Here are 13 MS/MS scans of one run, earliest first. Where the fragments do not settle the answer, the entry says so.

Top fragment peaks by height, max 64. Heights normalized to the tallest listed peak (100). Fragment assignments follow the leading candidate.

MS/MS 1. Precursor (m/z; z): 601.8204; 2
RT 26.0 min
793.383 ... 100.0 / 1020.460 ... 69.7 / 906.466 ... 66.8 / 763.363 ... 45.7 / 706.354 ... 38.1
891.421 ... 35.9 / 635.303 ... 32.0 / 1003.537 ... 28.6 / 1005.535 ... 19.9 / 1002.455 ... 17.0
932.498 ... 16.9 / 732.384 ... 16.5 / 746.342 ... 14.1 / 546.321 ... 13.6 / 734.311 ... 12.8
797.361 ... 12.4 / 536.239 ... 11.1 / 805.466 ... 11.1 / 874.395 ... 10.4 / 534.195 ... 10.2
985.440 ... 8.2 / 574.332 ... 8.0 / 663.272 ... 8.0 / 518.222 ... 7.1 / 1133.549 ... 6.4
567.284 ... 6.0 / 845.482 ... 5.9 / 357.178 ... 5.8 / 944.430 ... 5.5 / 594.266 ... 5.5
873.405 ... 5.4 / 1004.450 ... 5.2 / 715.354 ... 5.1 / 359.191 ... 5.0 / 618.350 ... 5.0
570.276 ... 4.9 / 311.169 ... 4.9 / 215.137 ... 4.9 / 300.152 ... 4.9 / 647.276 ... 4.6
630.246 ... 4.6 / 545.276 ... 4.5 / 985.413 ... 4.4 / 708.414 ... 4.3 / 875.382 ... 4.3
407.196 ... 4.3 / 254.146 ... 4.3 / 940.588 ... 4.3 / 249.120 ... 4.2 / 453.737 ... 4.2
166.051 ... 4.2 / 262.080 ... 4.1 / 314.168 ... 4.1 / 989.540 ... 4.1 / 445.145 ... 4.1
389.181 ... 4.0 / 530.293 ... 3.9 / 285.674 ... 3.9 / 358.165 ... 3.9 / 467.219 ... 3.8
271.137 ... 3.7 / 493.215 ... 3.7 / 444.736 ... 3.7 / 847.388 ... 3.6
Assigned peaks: 618.350 is y6; 732.384 is y7 +N; 845.482 is y8 +L; 932.498 is y9 +S; 1003.537 is y10 +A; 271.137 is b3 +AQA; 358.165 is b4 +S; 715.354 is y7-17; 567.284 is b6-18
Putative peptide: AQASLNSGVDLK
Est. probability: 90%
Mods: none
Share of listed intensity explained: 11%
Bonds covered: 5 of 11
Source protein: MOB kinase activator 3B (MOB3B, Q86TA1)
Likely also present: ALEQQVEEMK (2+), giving 314.168 is b3; 407.196 is y3; 536.239 is y4; 635.303 is y5; 763.363 is y6; 891.421 is y7; 1020.460 is y8; 1133.549 is y9

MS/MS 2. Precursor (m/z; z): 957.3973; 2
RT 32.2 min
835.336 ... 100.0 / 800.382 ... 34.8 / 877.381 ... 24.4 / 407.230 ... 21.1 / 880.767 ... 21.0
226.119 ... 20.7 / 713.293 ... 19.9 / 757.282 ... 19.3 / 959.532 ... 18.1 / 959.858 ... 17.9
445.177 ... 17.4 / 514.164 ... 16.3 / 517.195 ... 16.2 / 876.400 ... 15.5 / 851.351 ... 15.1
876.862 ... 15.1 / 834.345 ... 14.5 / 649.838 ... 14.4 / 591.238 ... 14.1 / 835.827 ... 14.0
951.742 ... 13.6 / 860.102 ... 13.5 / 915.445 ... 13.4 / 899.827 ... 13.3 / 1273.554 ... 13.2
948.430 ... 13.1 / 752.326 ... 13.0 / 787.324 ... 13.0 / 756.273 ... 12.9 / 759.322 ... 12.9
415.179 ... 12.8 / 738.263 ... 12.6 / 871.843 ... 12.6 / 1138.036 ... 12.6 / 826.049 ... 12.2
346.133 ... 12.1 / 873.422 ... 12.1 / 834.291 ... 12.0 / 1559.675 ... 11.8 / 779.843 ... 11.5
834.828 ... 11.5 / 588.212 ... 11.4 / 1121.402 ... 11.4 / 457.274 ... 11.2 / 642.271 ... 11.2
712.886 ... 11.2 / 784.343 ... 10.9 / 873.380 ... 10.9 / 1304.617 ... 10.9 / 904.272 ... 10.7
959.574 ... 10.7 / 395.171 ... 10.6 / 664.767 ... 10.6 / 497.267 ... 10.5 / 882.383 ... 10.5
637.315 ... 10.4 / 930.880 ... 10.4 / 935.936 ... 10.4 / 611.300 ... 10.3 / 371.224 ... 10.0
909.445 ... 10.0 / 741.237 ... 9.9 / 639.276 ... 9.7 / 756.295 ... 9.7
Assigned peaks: 407.230 is y3 +PYK; 637.315 is y5 +TE; 800.382 is y6 +Y; 1273.554 is y11; 756.273 is b7; 738.263 is b7-18
Putative peptide: [Gln->pyro-Glu]-QQSADQDAESAYTEPYK
Est. probability: 90%
Mods: cyclisation to pyroglutamate on the N-terminus
Share of listed intensity explained: 11%
Bonds covered: 5 of 16
Source protein: FYVE, RhoGEF and PH domain-containing protein 5 (FGD5, Q6ZNL6)

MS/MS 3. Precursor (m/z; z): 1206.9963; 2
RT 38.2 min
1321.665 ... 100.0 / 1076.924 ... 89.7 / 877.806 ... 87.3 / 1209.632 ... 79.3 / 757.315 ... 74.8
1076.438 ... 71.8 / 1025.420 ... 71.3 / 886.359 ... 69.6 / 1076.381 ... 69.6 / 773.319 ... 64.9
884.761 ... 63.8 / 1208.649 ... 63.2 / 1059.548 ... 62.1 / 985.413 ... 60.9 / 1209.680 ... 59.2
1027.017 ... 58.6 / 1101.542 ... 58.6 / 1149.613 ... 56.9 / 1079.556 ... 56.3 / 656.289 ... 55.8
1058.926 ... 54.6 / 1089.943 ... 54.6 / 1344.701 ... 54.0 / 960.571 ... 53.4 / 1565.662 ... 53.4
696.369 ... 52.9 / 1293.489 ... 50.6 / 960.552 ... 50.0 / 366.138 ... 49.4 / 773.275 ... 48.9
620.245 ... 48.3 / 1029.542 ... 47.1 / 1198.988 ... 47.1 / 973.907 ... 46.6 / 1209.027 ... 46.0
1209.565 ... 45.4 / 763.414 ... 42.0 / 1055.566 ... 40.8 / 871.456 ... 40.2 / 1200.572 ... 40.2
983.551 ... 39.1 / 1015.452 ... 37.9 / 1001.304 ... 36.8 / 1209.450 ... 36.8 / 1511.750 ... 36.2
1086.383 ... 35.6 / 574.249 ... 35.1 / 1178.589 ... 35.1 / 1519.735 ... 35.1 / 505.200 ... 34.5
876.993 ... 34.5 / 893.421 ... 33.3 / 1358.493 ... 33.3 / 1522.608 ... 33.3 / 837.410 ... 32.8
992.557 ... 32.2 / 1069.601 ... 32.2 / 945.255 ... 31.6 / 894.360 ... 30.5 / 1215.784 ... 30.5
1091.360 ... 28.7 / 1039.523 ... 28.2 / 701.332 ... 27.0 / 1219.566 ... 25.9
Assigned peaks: 620.245 is y5; 757.315 is y6 +H; 886.359 is y7 +E; 985.413 is y8 +V; 1025.420 is y18^2; 1089.943 is y19^2 +E; 1076.438 is b19^2
Putative peptide: FSESSEGGITC[Carbamidomethyl]SWVEHQDDDK
Est. probability: 90%
Mods: carbamidomethylation on C11
Share of listed intensity explained: 14%
Bonds covered: 7 of 20
Source protein: Signal transducer and activator of transcription 2 (STAT2, P52630)

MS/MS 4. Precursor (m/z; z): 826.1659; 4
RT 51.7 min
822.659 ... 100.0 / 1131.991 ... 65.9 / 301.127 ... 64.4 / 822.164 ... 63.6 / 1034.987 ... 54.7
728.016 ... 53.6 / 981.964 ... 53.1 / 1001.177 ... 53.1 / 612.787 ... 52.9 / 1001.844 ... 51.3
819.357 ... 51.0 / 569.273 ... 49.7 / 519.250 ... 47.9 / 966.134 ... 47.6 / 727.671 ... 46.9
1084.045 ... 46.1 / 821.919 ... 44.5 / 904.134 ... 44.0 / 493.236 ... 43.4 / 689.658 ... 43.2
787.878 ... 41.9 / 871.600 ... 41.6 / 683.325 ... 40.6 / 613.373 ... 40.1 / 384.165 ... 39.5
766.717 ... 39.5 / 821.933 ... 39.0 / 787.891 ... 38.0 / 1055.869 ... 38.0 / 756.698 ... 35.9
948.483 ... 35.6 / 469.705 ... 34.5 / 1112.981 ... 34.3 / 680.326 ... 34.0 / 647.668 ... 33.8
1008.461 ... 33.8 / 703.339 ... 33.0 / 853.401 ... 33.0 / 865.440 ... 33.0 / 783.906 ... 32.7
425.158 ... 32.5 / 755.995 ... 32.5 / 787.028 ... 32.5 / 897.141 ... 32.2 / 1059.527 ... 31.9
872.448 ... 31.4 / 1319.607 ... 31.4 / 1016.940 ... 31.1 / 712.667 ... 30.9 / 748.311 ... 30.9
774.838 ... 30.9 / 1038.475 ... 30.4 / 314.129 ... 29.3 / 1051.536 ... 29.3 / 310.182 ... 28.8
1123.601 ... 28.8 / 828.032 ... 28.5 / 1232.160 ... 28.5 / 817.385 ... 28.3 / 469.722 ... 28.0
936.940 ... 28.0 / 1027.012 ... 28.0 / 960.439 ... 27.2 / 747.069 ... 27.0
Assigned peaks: 310.182 is y2 +YK; 783.906 is y14^2; 865.440 is y15^2 +Y; 1027.012 is y18^2 +DHA; 1232.160 is y22^2; 948.483 is y25^3 +HQD; 1001.177 is y27^3 +TG; 301.127 is b2 +HY; 469.705 is b8^2; 519.250 is b9^2 +V; 936.940 is b16^2; 689.658 is b18^3 +GH; 384.165 is b3-18; 821.919 is precursor-17^4; 822.164 is precursor-17^4+i
Putative peptide: HYTGHQDVVVLDHAYHGHLSSLIDISPYK
Est. probability: 90%
Mods: none
Share of listed intensity explained: 24%
Bonds covered: 11 of 28
Source protein: 5-phosphohydroxy-L-lysine phospho-lyase (PHYKPL, Q8IUZ5)

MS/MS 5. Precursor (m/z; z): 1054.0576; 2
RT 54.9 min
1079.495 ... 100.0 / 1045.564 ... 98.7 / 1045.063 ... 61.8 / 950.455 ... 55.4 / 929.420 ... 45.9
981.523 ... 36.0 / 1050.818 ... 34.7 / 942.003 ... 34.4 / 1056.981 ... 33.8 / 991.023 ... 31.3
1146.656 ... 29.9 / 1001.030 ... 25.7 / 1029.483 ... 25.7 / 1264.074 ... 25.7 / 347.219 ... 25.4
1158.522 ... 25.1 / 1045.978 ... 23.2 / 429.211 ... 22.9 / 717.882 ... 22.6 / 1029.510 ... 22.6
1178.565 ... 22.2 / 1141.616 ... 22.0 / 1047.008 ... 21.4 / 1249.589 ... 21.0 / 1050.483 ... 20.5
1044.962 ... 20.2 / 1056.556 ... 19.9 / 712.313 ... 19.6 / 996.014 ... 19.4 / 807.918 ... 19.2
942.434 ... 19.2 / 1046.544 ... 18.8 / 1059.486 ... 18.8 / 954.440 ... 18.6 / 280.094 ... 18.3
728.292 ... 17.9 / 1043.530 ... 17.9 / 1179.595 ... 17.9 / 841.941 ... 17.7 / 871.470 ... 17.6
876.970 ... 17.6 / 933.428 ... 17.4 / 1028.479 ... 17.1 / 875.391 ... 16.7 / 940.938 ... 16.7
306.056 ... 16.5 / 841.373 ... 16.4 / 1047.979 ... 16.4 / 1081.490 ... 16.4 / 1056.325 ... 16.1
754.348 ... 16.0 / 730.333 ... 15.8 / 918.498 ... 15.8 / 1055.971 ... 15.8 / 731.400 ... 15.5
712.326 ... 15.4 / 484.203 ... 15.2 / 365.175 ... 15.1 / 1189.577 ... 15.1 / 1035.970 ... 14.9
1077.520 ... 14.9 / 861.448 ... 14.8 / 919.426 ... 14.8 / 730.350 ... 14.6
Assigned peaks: 731.400 is y7; 1189.577 is y11; 876.970 is y16^2; 1146.656 is b10; 1059.486 is y10-17; 981.523 is y18-17^2; 1045.063 is precursor-18^2; 1045.564 is precursor-17^2
Putative peptide: KPEHTLVLLDTEGLGDIEK
Est. probability: 60%

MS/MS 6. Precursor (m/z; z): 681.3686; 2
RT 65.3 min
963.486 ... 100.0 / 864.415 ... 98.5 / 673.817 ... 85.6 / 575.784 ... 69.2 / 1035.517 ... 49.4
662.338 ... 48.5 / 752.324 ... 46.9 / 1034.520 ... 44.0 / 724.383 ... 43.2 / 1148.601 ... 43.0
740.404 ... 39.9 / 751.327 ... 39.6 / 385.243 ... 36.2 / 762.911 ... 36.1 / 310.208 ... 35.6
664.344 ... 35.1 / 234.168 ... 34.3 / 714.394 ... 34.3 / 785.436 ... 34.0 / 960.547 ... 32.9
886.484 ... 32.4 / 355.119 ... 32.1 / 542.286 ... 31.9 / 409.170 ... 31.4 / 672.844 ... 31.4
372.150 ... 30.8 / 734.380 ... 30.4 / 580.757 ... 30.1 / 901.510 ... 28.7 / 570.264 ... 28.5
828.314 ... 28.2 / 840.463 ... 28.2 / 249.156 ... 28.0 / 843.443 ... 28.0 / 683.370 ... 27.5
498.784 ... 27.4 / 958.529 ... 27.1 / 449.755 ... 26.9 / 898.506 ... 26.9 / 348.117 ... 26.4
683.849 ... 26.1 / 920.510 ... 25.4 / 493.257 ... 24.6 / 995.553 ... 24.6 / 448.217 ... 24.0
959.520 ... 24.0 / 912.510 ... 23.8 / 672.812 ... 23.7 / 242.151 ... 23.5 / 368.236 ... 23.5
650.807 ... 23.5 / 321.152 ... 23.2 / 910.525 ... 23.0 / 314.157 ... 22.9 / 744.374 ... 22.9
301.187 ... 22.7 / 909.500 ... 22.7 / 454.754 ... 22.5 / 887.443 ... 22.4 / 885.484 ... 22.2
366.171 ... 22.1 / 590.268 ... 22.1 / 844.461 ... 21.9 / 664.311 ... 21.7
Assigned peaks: 751.327 is y6; 864.415 is y7 +L; 963.486 is y8 +V; 1034.520 is y9 +A; 310.208 is b3-18; 1035.517 is y9+i
Putative peptide: ITLAVLEQEMSK
Est. probability: 90%
Mods: none
Share of listed intensity explained: 17%
Bonds covered: 4 of 11
Source protein: Ectopic P granules protein 5 homolog (EPG5, Q9HCE0)

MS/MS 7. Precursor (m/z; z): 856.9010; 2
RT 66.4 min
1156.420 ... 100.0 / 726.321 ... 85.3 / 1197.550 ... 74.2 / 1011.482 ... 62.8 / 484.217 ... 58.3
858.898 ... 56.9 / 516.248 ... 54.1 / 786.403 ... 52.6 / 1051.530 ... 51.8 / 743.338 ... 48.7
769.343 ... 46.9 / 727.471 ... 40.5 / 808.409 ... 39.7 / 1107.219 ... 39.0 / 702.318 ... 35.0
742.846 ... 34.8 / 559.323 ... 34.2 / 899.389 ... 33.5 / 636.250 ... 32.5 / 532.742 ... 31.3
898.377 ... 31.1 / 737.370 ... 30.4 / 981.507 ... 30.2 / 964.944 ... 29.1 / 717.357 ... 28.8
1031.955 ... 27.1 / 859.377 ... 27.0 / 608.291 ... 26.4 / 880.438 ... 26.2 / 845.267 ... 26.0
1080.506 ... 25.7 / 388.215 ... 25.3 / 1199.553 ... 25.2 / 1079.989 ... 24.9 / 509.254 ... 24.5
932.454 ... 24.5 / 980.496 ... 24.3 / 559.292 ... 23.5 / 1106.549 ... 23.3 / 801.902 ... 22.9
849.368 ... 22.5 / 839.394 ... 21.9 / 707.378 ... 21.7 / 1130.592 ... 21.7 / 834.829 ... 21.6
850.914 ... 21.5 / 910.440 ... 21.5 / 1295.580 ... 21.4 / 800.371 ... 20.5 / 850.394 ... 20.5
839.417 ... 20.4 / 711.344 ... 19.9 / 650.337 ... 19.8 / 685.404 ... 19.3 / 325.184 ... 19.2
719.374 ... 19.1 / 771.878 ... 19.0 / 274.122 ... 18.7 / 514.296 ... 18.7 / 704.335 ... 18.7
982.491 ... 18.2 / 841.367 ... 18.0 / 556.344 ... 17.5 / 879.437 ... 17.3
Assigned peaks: 769.343 is y6; 898.377 is y7 +E; 1011.482 is y8 +L; 1197.550 is y9 +W; 516.248 is b5; 702.318 is b6 +W
Putative peptide: EAAMLWLEYNTESR
Est. probability: 90%
Mods: none
Share of listed intensity explained: 15%
Bonds covered: 4 of 13
Source protein: Kelch repeat and BTB domain-containing protein 2 (KBTBD2, Q8IY47)

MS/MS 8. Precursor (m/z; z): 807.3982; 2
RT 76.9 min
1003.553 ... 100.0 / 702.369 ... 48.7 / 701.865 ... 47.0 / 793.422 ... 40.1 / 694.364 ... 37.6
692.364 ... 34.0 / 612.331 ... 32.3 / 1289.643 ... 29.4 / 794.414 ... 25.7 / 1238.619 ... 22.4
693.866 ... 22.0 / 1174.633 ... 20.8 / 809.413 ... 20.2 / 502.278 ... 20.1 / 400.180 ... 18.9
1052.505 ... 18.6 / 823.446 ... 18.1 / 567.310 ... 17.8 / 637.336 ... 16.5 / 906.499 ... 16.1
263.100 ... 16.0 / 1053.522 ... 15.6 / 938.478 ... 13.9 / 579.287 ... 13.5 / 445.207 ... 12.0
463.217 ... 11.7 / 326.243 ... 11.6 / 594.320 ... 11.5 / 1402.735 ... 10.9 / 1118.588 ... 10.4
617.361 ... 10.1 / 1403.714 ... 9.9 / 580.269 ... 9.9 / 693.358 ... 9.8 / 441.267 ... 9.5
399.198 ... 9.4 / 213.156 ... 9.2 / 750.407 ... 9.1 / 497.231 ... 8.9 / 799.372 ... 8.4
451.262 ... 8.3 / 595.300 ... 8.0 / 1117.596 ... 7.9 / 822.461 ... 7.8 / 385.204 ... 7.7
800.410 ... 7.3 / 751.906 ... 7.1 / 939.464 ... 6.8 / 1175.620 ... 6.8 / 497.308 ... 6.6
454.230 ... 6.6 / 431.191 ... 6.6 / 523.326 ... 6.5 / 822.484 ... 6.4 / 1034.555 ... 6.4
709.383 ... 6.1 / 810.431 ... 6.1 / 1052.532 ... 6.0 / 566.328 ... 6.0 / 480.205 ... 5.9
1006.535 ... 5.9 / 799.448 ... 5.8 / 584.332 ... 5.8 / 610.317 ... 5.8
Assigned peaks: 451.262 is y3 +YLR; 637.336 is y4 +W; 823.446 is y6 +SV; 938.478 is y7 +D; 1052.505 is y8 +N; 1238.619 is y10 +SV; 263.100 is b2 +FD; 463.217 is b4 +IS; 445.207 is b4-18
Putative peptide: FDISVNDSVWYLR
Est. probability: 90%
Mods: none
Share of listed intensity explained: 14%
Bonds covered: 8 of 12
Source protein: Ceramide transfer protein (CERT1, Q9Y5P4)

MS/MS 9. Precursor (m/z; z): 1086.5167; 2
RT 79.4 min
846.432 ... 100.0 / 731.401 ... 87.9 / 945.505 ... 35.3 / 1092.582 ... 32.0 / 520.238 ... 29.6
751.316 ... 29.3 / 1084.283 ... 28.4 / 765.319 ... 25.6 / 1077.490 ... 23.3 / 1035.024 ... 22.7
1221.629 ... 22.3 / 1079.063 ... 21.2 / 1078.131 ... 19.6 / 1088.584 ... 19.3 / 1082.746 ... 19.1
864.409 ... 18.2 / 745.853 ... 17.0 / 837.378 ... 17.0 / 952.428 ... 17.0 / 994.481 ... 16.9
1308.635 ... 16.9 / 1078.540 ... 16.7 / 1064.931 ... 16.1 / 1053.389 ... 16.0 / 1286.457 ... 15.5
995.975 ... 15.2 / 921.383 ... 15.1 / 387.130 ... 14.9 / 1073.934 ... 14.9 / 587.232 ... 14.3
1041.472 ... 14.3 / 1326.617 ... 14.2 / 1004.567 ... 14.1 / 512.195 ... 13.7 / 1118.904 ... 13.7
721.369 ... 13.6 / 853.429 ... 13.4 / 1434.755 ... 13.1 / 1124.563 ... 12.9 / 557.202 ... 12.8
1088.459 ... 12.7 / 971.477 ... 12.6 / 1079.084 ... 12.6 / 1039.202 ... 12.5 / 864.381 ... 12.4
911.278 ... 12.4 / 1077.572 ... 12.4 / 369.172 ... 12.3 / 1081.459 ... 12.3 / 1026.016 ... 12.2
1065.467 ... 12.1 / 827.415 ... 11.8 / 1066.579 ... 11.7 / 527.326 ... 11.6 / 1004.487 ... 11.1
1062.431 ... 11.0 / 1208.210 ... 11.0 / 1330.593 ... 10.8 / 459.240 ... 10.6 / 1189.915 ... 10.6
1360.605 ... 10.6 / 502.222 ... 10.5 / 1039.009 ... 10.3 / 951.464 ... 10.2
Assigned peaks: 731.401 is y7; 846.432 is y8 +D; 945.505 is y9 +V; 1092.582 is y10 +F; 1221.629 is y11 +E; 1308.635 is y12 +S; 520.238 is b5; 751.316 is b7 +C[Carbamidomethyl]A; 864.381 is b8 +L; 1326.617 is b12; 502.222 is b5-18
Putative peptide: GEAYVC[Carbamidomethyl]ALSEFVDPSSLTAR
Est. probability: 90%
Mods: carbamidomethylation on C6
Share of listed intensity explained: 33%
Bonds covered: 8 of 19
Source protein: Calcium homeostasis modulator protein 2 (CALHM2, Q9HA72)

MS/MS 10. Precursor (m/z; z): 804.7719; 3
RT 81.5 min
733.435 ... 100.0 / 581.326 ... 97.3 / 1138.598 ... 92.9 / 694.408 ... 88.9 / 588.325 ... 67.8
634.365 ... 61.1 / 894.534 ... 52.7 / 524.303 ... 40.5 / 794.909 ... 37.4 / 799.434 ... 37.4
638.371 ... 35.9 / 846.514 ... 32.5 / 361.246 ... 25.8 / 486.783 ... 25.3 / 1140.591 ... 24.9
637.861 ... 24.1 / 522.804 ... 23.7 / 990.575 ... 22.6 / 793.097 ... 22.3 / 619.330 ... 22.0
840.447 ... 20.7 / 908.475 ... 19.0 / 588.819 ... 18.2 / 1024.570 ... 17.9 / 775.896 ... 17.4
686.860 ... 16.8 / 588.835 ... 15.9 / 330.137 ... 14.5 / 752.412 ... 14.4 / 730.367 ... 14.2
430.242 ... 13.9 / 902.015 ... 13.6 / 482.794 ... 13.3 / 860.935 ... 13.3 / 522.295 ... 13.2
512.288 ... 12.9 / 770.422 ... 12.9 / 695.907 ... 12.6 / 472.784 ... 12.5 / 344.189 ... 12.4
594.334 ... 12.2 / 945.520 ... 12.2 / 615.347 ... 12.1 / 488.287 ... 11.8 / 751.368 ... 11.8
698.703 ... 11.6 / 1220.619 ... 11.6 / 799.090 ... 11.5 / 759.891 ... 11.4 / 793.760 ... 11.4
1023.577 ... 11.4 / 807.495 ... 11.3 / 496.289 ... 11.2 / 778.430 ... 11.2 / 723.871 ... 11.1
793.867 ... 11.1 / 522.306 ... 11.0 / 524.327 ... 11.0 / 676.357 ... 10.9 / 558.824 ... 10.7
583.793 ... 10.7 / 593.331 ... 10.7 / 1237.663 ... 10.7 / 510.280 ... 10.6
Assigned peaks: 361.246 is y3 +LTK; 524.303 is y4 +Y; 581.326 is y5 +G; 694.408 is y6 +L; 807.495 is y7 +L; 894.534 is y8 +S; 1023.577 is y9 +E; 512.288 is y9^2; 1138.598 is y10 +D; 1237.663 is y11 +V; 619.330 is y11^2; 676.357 is y12^2 +N; 840.447 is y16^2; 634.365 is b7; 733.435 is b8 +V; 846.514 is b9 +L; 990.575 is b11 +GS; 588.325 is b13^2 +AN; 637.861 is b14^2 +V; 759.891 is b16^2 +DE; 1220.619 is y11-17; 486.783 is b11-18^2; 522.306 is b12-18^2; 686.860 is b15-17^2; 794.909 is b17-17^2; 799.090 is precursor-17^3; 330.137 is GSAN internal
Putative peptide: GVHGGLLVLGSANVDESLLGYLTK
Est. probability: 99%
Mods: none
Share of listed intensity explained: 63%
Bonds covered: 14 of 23
Source protein: Glutamine-dependent NAD(+) synthetase (NADSYN1, Q6IA69)

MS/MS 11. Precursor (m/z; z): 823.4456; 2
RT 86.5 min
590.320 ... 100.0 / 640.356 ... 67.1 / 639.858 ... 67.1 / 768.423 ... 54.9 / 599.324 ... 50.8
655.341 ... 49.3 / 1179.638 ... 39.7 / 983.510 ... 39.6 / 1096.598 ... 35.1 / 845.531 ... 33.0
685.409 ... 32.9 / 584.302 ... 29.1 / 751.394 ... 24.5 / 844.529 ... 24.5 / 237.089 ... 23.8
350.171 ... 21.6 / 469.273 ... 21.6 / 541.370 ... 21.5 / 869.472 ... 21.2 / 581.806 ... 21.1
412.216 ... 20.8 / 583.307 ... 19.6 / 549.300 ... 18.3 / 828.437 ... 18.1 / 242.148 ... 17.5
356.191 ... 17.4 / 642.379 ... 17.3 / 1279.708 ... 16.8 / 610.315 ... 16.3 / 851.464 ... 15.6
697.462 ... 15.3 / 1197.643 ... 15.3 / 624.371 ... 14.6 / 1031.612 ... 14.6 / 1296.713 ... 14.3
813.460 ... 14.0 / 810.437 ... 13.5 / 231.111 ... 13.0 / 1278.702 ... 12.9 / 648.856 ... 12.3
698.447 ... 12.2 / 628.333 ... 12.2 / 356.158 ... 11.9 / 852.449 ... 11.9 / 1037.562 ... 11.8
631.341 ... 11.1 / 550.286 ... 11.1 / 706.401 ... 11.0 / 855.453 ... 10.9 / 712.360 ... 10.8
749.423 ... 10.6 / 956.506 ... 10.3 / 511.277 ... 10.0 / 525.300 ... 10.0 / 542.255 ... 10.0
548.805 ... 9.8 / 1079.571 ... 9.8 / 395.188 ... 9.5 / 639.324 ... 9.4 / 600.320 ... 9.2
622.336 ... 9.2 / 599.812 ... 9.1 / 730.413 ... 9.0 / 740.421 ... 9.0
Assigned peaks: 242.148 is b2 +QL; 356.191 is b3 +N; 469.273 is b4 +I; 584.302 is b5 +D; 655.341 is b6 +A; 768.423 is b7 +L; 751.394 is b7-17
Putative peptide: QLNIDALRQNFWK
Est. probability: 90%
Mods: none
Share of listed intensity explained: 16%
Bonds covered: 6 of 12
Source protein: Protein SPMIP1 (SPMIP1, A0A1B0GUX0)

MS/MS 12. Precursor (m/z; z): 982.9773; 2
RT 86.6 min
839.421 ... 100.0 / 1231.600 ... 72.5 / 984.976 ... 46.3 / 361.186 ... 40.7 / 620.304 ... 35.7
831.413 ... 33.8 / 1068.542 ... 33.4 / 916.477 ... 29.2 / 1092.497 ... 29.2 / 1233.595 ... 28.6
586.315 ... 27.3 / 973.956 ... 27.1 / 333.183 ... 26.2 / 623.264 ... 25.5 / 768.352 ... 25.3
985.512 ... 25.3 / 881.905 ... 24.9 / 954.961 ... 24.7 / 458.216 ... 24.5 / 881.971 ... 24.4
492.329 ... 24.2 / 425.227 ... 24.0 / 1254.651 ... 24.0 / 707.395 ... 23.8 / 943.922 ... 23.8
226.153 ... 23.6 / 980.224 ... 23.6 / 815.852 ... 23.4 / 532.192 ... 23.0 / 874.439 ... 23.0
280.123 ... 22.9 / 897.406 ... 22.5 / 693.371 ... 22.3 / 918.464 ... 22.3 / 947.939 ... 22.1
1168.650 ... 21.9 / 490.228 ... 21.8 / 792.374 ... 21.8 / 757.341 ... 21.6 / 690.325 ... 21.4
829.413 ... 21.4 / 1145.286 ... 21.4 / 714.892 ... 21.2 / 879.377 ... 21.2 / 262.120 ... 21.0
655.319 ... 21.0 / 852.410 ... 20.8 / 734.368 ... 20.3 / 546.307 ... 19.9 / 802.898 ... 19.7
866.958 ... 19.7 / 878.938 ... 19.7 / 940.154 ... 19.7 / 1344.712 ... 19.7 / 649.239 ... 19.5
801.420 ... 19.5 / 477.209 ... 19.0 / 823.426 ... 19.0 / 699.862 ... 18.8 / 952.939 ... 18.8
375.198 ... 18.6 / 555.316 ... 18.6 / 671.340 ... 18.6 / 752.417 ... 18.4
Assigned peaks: 839.421 is y7; 1068.542 is y9 +QT; 1231.600 is y10 +Y; 802.898 is y13^2 +EML; 852.410 is y14^2 +V; 262.120 is b2 +NF; 361.186 is b3 +V; 490.228 is b4 +E; 734.368 is b6 +ML; 897.406 is b7 +Y; 973.956 is precursor-18^2
Putative peptide: NFVEMLYQTTFELSSR
Est. probability: 90%
Mods: none
Share of listed intensity explained: 24%
Bonds covered: 6 of 15
Source protein: Protein furry homolog-like (FRYL, O94915)

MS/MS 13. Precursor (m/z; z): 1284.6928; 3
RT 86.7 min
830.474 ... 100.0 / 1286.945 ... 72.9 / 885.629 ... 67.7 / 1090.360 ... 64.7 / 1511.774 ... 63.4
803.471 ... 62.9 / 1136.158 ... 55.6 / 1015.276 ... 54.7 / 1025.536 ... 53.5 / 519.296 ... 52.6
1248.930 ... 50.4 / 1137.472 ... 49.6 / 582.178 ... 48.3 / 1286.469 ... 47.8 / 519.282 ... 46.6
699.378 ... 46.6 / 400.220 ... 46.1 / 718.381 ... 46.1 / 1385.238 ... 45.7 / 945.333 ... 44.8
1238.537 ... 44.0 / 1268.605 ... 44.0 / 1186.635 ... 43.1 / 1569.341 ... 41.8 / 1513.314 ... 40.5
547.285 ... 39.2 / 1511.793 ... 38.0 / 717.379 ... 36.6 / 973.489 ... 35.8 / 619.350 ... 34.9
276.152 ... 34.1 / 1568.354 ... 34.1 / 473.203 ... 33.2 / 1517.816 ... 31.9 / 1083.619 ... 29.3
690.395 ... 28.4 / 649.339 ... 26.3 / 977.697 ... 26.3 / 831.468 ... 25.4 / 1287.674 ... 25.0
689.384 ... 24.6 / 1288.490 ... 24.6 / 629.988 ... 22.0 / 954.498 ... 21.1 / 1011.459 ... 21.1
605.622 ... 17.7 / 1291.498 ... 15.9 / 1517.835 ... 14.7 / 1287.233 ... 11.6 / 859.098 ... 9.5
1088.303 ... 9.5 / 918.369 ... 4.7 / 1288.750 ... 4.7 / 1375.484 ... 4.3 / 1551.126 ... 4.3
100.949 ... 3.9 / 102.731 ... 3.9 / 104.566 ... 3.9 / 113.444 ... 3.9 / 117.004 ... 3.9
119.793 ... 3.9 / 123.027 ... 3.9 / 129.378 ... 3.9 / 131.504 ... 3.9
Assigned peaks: 276.152 is y2 +EK; 954.498 is y17^2; 1385.238 is y25^2; 1511.793 is y28^2 +PVG; 1568.354 is y29^2 +I; 400.220 is b5; 547.285 is b6 +F; 717.379 is b8 +GI; 830.474 is b9 +I; 1083.619 is b12 +PVG; 1517.835 is b16; 699.378 is b8-18; 1517.816 is b30-18^2
Putative peptide: ALGTGFGIIPVGGTYLIQSVPAELNMDHTVVLQLAEK
Est. probability: 60%

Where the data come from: The analysed material came from Homo sapiens. Proteolysis: trypsin. For these measurements the instrument was autoflex.